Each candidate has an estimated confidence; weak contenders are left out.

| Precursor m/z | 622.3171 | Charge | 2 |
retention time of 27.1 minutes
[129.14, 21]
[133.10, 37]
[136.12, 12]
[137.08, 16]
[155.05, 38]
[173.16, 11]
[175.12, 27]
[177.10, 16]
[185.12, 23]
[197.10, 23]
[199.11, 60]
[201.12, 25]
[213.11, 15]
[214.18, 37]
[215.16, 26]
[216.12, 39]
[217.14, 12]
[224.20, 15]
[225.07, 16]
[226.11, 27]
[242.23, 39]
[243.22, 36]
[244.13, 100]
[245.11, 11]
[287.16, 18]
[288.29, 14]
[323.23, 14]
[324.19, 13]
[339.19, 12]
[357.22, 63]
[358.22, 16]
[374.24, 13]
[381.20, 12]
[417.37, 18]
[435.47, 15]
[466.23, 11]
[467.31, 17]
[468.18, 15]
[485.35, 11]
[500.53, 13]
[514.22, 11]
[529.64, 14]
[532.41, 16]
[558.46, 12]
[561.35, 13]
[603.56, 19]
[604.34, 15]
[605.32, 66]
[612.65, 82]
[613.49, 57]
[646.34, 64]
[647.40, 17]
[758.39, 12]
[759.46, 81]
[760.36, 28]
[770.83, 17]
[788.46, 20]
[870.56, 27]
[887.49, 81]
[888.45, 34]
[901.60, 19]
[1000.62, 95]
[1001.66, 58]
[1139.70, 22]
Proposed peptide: NELQINDEIR
Confidence in the match: 0.99
Other possibilities: none
PTMs: none
Calculated mass: 1242.6204 Da
Error: -0.6 ppm
Explained intensity: 44%
Bond coverage: 7 of 9
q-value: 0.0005
Species: Ruminiclostridium cellulolyticum
Order taken from the database: N1-E2, E8-I9
Explained peaks:
175.12  y1
216.12  a2
226.11  b2-18
244.13  b2
339.19  b3-18
357.22  b3
358.22  b3 isotope
417.37  y3
467.31  b4-18
485.35  b4
532.41  y4
646.34  y5
647.40  y5 isotope
759.46  y6
760.36  y6 isotope
887.49  y7
888.45  y7 isotope
1000.62  y8
1001.66  y8 isotope

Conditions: Sample conditions: organism: Ruminiclostridium cellulolyticum + Desulfovibrio vulgaris + Methanospirillum hungatei + Methanosaeta concilii; strain: H10 + Hildenborough + JF-1 + GP6; material: cells (quad-culture cell pellet); medium: modified VM medium with 10 g/L cellulose. Enzyme used for proteolysis: trypsin. Note that the data were acquired on LTQ Orbitrap Elite with HCD fragmentation. Fragments were measured at unit resolution, so match them within 0.5 m/z.